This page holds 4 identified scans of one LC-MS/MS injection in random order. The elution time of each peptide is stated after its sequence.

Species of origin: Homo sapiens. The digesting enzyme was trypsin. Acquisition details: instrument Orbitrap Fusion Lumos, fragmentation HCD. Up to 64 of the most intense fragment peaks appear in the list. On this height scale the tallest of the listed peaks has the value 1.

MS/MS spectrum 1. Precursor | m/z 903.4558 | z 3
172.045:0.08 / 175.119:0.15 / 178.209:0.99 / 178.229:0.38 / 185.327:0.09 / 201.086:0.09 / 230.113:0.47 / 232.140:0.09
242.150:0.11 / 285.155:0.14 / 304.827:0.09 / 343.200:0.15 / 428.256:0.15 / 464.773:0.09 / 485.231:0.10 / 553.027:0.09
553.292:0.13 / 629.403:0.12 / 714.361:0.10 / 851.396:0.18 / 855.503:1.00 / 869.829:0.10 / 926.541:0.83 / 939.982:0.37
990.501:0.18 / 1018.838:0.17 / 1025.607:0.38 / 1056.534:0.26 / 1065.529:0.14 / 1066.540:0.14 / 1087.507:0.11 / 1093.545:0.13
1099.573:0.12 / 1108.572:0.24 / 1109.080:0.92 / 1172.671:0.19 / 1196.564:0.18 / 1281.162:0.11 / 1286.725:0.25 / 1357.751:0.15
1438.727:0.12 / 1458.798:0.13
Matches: {"AENGLLMTPC(+57.02)YTANFVAPEVLK(+114.04)R": 0.99}
Fragment assignments:
- 175.119: y1
- 629.403: y4
- 855.503: y6
- 428.256: y6^2
- 926.541: y7
- 1025.607: y8
- 1172.671: y9
- 1286.725: y10
- 1357.751: y11
- 1458.798: y12
- 939.982: y15^2
- 990.501: y16^2
- 201.086: b2
- 485.231: b5
- 1087.507: b10
- 285.155: int NGL
RT (min): 86.2

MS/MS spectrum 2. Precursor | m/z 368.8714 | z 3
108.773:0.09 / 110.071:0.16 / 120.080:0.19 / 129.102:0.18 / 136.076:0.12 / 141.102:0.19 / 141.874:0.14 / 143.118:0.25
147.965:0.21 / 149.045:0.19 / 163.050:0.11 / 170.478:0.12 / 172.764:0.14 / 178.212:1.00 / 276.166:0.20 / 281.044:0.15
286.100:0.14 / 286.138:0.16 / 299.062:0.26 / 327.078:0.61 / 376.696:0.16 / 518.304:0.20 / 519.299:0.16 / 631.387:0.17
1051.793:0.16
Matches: {"AVDSTLK(+114.04)TR": 0.99}
Fragment assignments:
- 276.166: y2
- 518.304: y3
- 631.387: y4
- 286.138: b3
- 143.118: a2
RT (min): 34.8

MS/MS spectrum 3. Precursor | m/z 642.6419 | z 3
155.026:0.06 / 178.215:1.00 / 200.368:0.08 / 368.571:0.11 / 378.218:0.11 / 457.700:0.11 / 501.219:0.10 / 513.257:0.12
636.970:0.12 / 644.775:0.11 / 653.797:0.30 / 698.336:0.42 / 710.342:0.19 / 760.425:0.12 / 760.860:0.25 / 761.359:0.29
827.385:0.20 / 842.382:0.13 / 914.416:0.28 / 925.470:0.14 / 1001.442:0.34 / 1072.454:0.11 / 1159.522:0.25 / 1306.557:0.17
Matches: {"K(+114.04)YTLFSASSEGQNHSR": 0.99}
Fragment assignments:
- 513.257: y4
- 698.336: y6
- 827.385: y7
- 914.416: y8
- 457.700: y8^2
- 1001.442: y9
- 501.219: y9^2
- 1159.522: y11
- 1306.557: y12
- 653.797: y12^2
- 710.342: y13^2
- 760.860: y14^2
- 842.382: y15^2
- 925.470: b7
- 644.775: y12-H2O^2
- 378.218: a2
- 636.970: precursor-NH3^3
- 761.359: y14^2 isotope
RT (min): 44.2

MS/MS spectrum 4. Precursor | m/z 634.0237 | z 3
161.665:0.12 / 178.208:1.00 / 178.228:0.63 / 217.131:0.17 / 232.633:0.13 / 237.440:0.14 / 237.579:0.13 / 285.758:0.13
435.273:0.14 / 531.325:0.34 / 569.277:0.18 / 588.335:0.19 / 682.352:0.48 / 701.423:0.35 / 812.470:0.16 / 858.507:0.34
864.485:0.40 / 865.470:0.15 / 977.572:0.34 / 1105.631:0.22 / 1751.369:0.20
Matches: {"(-17.03)-QSK(+114.04)QLLQLYLQALEK": 0.99}
Fragment assignments:
- 588.335: y5
- 701.423: y6
- 864.485: y7
- 977.572: y8
- 1105.631: y9
- 569.277: b4
- 682.352: b5
RT (min): 99.2